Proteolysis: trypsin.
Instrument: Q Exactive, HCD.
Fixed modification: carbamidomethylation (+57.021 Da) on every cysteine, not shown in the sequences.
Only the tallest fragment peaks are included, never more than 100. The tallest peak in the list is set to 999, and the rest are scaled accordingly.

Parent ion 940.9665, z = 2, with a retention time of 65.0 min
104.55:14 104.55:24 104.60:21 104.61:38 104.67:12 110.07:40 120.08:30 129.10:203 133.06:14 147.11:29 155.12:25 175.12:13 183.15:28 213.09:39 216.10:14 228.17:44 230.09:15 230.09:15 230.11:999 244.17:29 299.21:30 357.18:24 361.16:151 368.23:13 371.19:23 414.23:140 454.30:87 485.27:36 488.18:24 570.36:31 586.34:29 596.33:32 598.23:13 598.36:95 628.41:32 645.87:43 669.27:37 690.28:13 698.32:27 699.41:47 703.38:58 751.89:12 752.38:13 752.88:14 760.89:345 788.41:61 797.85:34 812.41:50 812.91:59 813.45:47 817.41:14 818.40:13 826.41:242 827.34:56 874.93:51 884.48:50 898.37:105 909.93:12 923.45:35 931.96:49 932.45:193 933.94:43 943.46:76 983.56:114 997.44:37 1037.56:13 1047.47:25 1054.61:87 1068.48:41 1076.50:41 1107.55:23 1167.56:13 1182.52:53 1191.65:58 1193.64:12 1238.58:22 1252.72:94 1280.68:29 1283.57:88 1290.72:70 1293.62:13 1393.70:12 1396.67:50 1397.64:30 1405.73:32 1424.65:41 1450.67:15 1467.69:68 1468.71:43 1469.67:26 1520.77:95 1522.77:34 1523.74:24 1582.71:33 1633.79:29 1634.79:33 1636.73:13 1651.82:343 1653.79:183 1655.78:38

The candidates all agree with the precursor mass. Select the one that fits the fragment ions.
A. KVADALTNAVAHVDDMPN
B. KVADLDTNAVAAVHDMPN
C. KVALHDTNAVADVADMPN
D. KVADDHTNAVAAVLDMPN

Candidate A, KVADALTNAVAHVDDMPN. Series b and y, matched ions: 33 for A, 15 for B, 13 for C and 15 for D.

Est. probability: 99%
Annotated peaks: 110.07 [Imm-H] | 133.06 [y1] | 213.09 [y2-17] | 216.10 [int(TN)] | 228.17 [b2] | 230.11 [y2] | 299.21 [b3] | 357.18 [int(VADA)] | 361.16 [y3] | 371.19 [int(ADAL)] | 414.23 [b4] | 485.27 [b5] | 570.36 [a6] | 596.33 [b12^2] | 598.36 [b6] | 645.87 [b13^2] | 690.28 [y6] | 699.41 [b7] | 703.38 [b14^2] | 751.89 [b15-18^2] | 752.38 [b15-17^2] | 752.88 [b15-17^2 isotope] | 760.89 [b15^2] | 813.45 [b8] | 817.41 [b16-18^2] | 826.41 [b16^2] | 827.34 [y7] | 874.93 [b17^2] | 884.48 [b9] | 898.37 [y8] | 931.96 [prec-18^2] | 932.45 [prec-17^2] | 983.56 [b10] | 997.44 [y9] | 1037.56 [b11-17] | 1068.48 [y10] | 1182.52 [y11] | 1191.65 [b12] | 1283.57 [y12] | 1290.72 [b13] | 1396.67 [y13] | 1405.73 [b14] | 1450.67 [y14-17] | 1467.69 [y14] | 1520.77 [b15] | 1582.71 [y15] | 1633.79 [b16-18] | 1634.79 [b16-17] | 1636.73 [y16-17] | 1651.82 [b16]